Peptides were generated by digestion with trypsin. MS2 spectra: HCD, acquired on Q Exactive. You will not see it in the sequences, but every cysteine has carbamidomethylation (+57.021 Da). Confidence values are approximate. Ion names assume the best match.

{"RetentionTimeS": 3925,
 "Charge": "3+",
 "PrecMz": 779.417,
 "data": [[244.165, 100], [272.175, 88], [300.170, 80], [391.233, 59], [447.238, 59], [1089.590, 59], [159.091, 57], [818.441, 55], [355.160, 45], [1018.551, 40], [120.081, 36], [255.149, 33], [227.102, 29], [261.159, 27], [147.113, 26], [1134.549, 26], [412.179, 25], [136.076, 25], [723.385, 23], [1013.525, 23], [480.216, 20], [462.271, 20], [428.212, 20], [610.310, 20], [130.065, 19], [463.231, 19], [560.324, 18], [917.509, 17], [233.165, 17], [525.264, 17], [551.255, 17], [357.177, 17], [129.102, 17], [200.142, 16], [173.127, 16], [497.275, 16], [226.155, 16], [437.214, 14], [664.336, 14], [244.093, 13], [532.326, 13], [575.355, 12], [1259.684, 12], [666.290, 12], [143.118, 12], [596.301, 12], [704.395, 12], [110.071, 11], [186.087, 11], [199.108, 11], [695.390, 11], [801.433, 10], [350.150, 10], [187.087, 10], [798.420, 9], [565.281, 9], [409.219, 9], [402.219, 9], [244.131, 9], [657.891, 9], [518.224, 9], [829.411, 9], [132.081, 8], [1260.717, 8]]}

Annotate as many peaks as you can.
147.113 (y1+ +K); 244.165 (y2+ +P); 391.233 (y3+ +F); 462.271 (y4+ +A); 575.355 (y5+ +L); 704.395 (y6+ +E); 818.441 (y7+ +N); 917.509 (y8+ +V); 1018.551 (y9+ +T); 1089.590 (y10+ +A); 1259.684 (y12+ +GI); 300.170 (b2+ +WL); 447.238 (b3+ +F); 560.324 (b4+ +I); 723.385 (b5+ +Y); 1134.549 (b9+); 129.102 (y1-H2O+); 226.155 (y2-H2O+); 798.420 (y15-H2O++); 272.175 (a2+); 532.326 (a4+); 695.390 (a5+); 186.087 (int QG); 199.108 (int PE-CO); 227.102 (int PE); 233.165 (int LF-CO); 244.093 (int NE); 261.159 (int LF); 355.160 (int PEQ); 357.177 (int NEL); 412.179 (int PEQG); 428.212 (int EQGI); 518.224 (int YPEQ); 525.264 (int PEQGI); 596.301 (int PEQGIA); 120.081 (Imm-F); 136.076 (Imm-Y); 159.091 (Imm-W)

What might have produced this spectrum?
WLFIYPEQGIATVNELAFPK
Probability: 99%
Alternatives: -

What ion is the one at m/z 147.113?
The ion at m/z 147.113 is y1+, corresponding to the last residue (K), charge 1+.

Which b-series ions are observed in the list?
b2, b3, b4, b5 and b9.

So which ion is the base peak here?
m/z 244.165 is identified as y2+, representing the last 2 residues (PK), charge 1+.